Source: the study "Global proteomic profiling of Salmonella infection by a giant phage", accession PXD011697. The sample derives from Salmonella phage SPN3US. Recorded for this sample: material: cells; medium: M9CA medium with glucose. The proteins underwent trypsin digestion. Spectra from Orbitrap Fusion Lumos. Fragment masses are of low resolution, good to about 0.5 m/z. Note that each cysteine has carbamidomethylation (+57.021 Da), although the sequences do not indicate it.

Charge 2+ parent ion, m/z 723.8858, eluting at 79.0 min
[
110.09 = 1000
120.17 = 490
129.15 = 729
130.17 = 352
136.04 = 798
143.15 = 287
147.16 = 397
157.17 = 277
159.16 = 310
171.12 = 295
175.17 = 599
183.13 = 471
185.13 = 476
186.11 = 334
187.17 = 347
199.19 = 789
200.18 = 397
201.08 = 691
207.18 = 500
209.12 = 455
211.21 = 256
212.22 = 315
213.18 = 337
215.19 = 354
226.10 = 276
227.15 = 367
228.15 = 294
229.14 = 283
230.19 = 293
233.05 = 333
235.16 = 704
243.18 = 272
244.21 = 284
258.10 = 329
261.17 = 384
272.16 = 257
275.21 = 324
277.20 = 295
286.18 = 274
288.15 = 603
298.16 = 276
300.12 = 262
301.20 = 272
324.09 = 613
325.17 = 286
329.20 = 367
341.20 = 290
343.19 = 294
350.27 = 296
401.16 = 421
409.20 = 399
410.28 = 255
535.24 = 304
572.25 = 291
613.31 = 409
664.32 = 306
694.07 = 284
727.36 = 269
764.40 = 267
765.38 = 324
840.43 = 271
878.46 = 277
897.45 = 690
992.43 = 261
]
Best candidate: SFDSLGLNPDILR
Certainty: very strong, 99%
Modifications: none; Chemical formula: C64H103N17O21; Theoretical neutral mass: 1445.7514 Da; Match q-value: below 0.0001; Residues whose order the peaks leave open: S1-F2, D3-L5, P9-D10
Peak assignments: immonium F 120.17; y1 175.17; a2 207.18; b2 235.16; y2 288.15; y3 401.16; y5 613.31; y6 727.36; y7 840.43; y8 897.45